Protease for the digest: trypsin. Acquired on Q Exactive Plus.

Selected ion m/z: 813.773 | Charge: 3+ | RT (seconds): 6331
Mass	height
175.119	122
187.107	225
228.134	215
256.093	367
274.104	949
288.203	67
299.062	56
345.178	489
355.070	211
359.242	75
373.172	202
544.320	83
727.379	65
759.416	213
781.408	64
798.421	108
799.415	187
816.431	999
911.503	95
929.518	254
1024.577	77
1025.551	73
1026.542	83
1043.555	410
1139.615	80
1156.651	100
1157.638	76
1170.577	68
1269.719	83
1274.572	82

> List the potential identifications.
ASDVPGTLLNMALLNLGNTNAALR
Estimated probability: 99%
Competing matches: none

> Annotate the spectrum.
816.431 y8
274.104 b3
345.178 a4
1043.555 y10
256.093 b3-18
929.518 y9
228.134 int. LN
759.416 y7
373.172 b4
799.415 y8-17
175.119 y1
798.421 y8-18
1156.651 y11
911.503 y9-18
1026.542 y10-17
1269.719 y12
544.320 y5
1139.615 y11-17
359.242 y3
1025.551 y10-18
1170.577 b12
288.203 y2

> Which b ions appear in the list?
b3, b4 and b12.

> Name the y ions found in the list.
y1, y2, y3, y5, y7, y8, y9, y10, y11 and y12.

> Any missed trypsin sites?
It has none.

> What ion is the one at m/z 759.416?
At m/z 759.416 the ion is y7, which denotes the last 7 residues (NTNAALR), charge 1+.